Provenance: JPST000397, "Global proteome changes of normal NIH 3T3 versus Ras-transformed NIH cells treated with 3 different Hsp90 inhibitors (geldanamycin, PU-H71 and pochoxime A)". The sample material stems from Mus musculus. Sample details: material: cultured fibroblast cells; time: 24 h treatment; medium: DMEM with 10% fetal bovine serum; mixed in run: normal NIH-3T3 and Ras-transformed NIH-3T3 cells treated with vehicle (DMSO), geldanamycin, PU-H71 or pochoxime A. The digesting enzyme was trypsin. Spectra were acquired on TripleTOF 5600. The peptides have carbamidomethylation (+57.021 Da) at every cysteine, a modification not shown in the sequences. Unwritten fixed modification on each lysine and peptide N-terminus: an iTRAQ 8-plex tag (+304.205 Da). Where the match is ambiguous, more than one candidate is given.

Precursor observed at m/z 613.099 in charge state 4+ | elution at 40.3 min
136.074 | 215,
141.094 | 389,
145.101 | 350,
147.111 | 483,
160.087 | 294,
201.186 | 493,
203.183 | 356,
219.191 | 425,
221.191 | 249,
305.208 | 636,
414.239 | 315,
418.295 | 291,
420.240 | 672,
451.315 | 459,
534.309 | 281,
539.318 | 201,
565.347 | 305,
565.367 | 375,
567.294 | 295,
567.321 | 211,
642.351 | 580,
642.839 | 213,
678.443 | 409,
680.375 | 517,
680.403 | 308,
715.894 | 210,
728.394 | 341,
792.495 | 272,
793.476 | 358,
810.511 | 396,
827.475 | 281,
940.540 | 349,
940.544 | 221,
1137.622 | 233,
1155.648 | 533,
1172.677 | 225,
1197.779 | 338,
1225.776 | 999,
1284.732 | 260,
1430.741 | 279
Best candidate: TQHGVLSQQFVELINK [secure]
Modified residues: only the fixed ones; Share of listed intensity explained: 29%; Source protein: Syntaxin-4 (Stx4, P70452); Protein positions: 125-140; Measured neutral mass: 2448.367 Da
Fragment assignments: 414.239 is b5 2+, 451.315 is y1, 534.309 is b2, 565.367 is y2, 642.351 is b9 2+, 678.443 is y3, 715.894 is b10 2+, 728.394 is b4, 827.475 is b5, 940.544 is b6, 1137.622 is b8-H2O, 1155.648 is b8